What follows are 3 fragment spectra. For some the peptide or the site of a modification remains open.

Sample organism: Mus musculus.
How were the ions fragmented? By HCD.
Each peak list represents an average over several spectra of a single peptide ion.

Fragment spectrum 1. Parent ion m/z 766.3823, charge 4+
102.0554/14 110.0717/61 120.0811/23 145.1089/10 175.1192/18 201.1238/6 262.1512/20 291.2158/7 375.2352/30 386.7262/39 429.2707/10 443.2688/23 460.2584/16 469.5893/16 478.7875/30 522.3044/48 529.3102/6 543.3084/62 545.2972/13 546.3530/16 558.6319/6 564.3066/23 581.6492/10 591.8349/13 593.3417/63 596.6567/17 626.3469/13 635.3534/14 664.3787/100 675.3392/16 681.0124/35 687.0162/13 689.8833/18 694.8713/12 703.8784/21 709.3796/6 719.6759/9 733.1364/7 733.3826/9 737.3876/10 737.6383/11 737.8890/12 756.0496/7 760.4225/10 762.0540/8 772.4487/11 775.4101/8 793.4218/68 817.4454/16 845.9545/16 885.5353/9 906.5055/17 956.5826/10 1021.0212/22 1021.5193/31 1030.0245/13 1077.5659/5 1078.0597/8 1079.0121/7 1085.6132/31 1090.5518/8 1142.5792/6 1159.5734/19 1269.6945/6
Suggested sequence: (+144.10)-EK(+144.10)PELAEPSHLNGPSS(+79.97)DLEAAFLSR
Confidence in the match: 80%
Also possible: (+144.10)-EK(+144.10)PELAEPSHLNGPS(+79.97)SDLEAAFLSR (20%)
The peaks do not settle the modification site.
From protein: Serine/threonine-protein kinase WNK1 (Wnk1, P83741) | Protein positions: 1992-2016
Annotated peaks under the best match:
664.3787  y6
793.4218  y7
593.3417  y5
543.3084  b7²⁺
110.0717  immonium H
522.3044  y4
386.7262  b4²⁺
1021.5193  precursor³⁺
1085.6132  b7
478.7875  b6²⁺
375.2352  y3
564.3066  b13³⁺
443.2688  b5²⁺
120.0811  immonium F
703.8784  b10²⁺
262.1512  y2
175.1192  y1
906.5055  y8
596.6567  b14³⁺
817.4454  b12²⁺
845.9545  b13²⁺
469.5893  b10³⁺
546.3530  b2
635.3534  b9²⁺
102.0554  immonium E
1030.0245  b17-H3PO4²⁺
626.3469  b9-H2O²⁺
545.2972  b12³⁺
591.8349  b8²⁺
694.8713  b10-H2O²⁺
772.4487  b4
145.1089  intact tag
760.4225  b11²⁺
719.6759  b17³⁺
885.5353  b5
1090.5518  y10-H3PO4
775.4101  y7-H2O
1079.0121  b17²⁺
201.1238  internal LS
1269.6945  b9

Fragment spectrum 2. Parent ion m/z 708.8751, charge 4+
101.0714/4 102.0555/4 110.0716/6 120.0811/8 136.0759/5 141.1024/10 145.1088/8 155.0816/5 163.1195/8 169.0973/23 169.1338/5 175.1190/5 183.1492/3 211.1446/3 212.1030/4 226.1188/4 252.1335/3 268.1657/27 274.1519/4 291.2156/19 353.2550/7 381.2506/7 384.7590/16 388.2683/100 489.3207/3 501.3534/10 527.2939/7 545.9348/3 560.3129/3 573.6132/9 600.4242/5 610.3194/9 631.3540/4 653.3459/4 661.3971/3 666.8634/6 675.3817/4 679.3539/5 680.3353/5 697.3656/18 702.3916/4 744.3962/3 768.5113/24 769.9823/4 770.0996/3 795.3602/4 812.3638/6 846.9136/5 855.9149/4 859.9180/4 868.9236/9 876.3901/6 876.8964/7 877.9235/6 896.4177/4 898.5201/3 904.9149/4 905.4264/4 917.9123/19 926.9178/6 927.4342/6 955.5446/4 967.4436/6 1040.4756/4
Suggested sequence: (+144.10)-EGPVTS(+79.97)PPFRDSEQTVIPAVIPK(+144.10)
Confidence in the match: 75%
Also possible: (+144.10)-EGPVT(+79.97)SPPFRDSEQTVIPAVIPK(+144.10) (15%); (+144.10)-EGPVTSPPFRDS(+79.97)EQTVIPAVIPK(+144.10) (5%)
The peaks do not settle the modification site.
From protein: Serine/threonine-protein kinase WNK1 (Wnk1, P83741) | Protein positions: 1968-1990
Annotated peaks under the best match:
388.2683  y2
268.1657  internal PAV
768.5113  y6
169.0973  internal PA
291.2156  y1
917.9123  b15-H2O²⁺
697.3656  b6-H3PO4
384.7590  y6²⁺
501.3534  y3
141.1024  internal PA-CO
120.0811  immonium F
145.1088  intact tag
876.8964  b14²⁺+i
381.2506  internal VIPA
527.2939  b4
812.3638  b13²⁺
927.4342  b15²⁺+i
876.3901  b14²⁺
926.9178  b15²⁺
877.9235  b15-H3PO4²⁺
967.4436  b16-H2O²⁺
155.0816  internal GP
600.4242  y4
274.1519  b1
101.0714  immonium Q
102.0555  immonium E
211.1446  internal IP
183.1492  internal IP-CO
661.3971  y11-NH3²⁺

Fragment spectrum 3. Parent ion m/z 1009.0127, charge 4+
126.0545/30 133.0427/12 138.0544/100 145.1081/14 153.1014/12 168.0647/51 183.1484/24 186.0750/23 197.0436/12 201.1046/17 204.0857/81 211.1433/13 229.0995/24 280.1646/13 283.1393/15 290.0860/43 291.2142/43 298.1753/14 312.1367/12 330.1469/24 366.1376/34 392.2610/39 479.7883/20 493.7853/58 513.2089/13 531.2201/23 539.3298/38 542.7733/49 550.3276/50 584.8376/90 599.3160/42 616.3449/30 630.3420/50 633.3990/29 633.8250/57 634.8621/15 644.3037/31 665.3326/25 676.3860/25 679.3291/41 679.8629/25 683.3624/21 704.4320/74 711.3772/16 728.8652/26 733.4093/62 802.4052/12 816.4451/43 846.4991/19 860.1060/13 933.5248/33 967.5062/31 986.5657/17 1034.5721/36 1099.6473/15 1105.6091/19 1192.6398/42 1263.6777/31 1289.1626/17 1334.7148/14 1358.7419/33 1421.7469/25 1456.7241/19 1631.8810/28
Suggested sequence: (+144.10)-K(+144.10)FS(+79.97)APGQLC(+57.02)VPMTSNLGGSTPISAASATSLGHFTK(+144.10)
Confidence in the match: 99%
PTMs: an iTRAQ 4-plex tag on the N-terminus, an iTRAQ 4-plex tag on K1, phosphorylation on S3, carbamidomethylation on C9 and an iTRAQ 4-plex tag on K35 | Monoisotopic mass: 4032.0215 Da | Backbone bonds with an ion: 20 of 34 | From protein: Serine/threonine-protein kinase WNK1 (Wnk1, P83741) | Protein positions: 2279-2313
Annotated peaks:
704.4320  b4-H3PO4
733.4093  y5
493.7853  b7-H3PO4²⁺
550.3276  b8-H3PO4²⁺
630.3420  b9-H3PO4²⁺
542.7733  b7²⁺
291.2142  y1
816.4451  y15²⁺
1192.6398  y10
599.3160  b8²⁺
679.3291  b9²⁺
392.2610  y2
539.3298  y3
1034.5721  y8
1358.7419  b10-H3PO4
933.5248  y7
1263.6777  y11
644.3037  internal PMTSNL
967.5062  y19²⁺
633.3990  b3-H3PO4
1631.8810  y15
728.8652  b10²⁺
1421.7469  y13
676.3860  y4
229.0995  internal PM
183.1484  internal PI-CO
330.1469  internal PMT
531.2201  internal PMTSN
846.4991  y6
1105.6091  y9
1456.7241  b10
986.5657  b7-H3PO4
1289.1626  y25²⁺
201.1046  internal PM-CO
711.3772  y13²⁺
1099.6473  b8-H3PO4
283.1393  internal PGQ
145.1081  intact tag
1334.7148  y12
298.1753  internal PIS
211.1433  internal PI
280.1646  internal PIS-H2O
133.0427  immonium C(cam)
802.4052  b4
312.1367  internal PMT-H2O